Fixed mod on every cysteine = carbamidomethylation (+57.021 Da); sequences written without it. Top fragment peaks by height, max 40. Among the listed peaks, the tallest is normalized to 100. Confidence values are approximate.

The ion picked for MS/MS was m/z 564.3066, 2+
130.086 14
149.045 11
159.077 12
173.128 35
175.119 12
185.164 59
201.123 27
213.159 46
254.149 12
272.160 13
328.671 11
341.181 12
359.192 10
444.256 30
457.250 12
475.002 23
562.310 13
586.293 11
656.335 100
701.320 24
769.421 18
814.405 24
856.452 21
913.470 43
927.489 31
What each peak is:
y1	175.119
y4	444.256
y6	656.335
y6++	328.671
y7	769.421
y8	856.452
y9	927.489
b2	201.123
b3	272.160
b4	359.192
b3-H2O	254.149
b4-H2O	341.181
a2	173.128
int. AS	159.077
Peptide: SLASLPDTPAR
Est. probability: 0.99
Mods: none
Formula: C48H82N14O17
Intensity explained: 55%
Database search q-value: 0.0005

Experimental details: Experimental condition: material: biological traces on historical clothing; extract: SDS-PAGE single band, trypsin digest. Protein digestion was performed with trypsin. For these measurements the instrument was Orbitrap Astral.